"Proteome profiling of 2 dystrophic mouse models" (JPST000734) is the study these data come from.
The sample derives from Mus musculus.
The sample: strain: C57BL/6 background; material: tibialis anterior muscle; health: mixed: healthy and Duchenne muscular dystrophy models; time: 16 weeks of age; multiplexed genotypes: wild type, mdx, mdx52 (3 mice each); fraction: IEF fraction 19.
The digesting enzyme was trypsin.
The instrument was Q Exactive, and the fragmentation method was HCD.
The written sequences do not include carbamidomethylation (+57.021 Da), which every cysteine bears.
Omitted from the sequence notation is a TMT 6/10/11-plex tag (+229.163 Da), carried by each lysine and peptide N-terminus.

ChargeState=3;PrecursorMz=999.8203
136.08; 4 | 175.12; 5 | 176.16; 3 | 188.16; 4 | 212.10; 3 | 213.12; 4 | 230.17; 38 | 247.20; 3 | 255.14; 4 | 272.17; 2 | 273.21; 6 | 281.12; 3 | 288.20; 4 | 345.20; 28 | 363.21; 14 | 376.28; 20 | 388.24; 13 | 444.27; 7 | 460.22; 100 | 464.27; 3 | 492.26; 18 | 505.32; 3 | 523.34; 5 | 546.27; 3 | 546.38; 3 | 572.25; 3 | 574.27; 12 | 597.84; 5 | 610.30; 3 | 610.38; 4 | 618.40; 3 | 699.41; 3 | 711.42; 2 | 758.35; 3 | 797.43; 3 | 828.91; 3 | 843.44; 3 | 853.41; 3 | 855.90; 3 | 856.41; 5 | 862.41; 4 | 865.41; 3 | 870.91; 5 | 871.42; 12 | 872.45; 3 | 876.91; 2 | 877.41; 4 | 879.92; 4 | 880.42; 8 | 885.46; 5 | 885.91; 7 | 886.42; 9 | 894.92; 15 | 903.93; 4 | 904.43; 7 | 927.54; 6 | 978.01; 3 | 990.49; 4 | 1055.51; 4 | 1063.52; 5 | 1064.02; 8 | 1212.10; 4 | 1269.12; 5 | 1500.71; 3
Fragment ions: [(376.28, "y1 +K"), (523.34, "y2 +F"), (610.38, "y3 +S"), (711.42, "y4 +T"), (1212.10, "y19++"), (1269.12, "y20++ +N"), (345.20, "b1 +D"), (460.22, "b2 +D"), (574.27, "b3 +N"), (758.35, "b5 +PS"), (546.27, "a3"), (212.10, "internal NP"), (230.17, "intact tag")]
Possible peptides:
1. DDNPSLPPFERPEAEAMCTSFK picked at isotope +1: fairly high, 90%
Mods: only the fixed ones; Molecular formula: C125[13C]8H204N30[15N]2O42S2; Monoisotopic mass: 2995.4461 Da; Bond coverage: 8 of 21; Protein's organism: Mus musculus